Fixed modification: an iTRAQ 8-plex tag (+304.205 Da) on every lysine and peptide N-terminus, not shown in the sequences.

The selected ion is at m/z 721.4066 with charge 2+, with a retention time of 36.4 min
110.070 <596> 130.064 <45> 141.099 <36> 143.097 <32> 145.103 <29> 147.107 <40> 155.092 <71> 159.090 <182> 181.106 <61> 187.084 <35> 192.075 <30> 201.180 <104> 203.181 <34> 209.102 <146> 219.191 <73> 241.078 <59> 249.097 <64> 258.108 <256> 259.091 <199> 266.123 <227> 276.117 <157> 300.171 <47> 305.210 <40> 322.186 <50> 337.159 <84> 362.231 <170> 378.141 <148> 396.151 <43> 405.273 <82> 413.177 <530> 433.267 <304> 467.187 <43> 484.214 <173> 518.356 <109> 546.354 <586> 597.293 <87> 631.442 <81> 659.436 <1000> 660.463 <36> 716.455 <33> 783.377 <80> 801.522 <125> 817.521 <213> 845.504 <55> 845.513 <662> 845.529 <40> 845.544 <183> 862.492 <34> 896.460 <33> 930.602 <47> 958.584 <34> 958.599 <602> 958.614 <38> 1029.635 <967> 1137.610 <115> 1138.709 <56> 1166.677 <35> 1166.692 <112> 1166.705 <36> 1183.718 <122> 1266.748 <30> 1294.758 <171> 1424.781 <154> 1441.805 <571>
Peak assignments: y2 at 276.117, y3 at 413.177, y4 at 484.214, y5 at 597.293, y6 at 783.377, y7 at 896.460, b1 at 362.231, b2 at 433.267, b3 at 546.354, b4 at 659.436, b5 at 845.513, b6 at 958.599, b7 at 1029.635, b8 at 1166.705, b9 at 1294.758, y2-18 at 258.108, y2-17 at 259.091, y3-17 at 396.151, y4-17 at 467.187, a2 at 405.273, a3 at 518.356, a4 at 631.442, a5 at 817.521, a6 at 930.602, a9 at 1266.748, prec at 1441.805, int. AH-28 at 181.106, int. AH at 209.102, int. HQ at 266.123, int. LW at 300.171, int. LAH at 322.186, int. AHQ at 337.159, Imm-H at 110.070, Imm-W at 159.090, cleaved tag at 305.210
Best candidate: GALLWLAHQE (prob. 99%)
Modifications: only the fixed ones
Intensity explained: 81%
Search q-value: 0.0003
From protein: IFT52 GIFT domain-containing protein (TEU_09575, A0A097QVQ7)
Organism: Thermococcus eurythermalis

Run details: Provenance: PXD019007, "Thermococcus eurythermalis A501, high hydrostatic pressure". In terms of species, the sample is from Thermococcus eurythermalis. The sample: strain: A501; material: cells; medium: Thermococcales rich medium; genome: CP008887-CP008888. The digest was prepared with trypsin. Which instrument? TripleTOF 5600.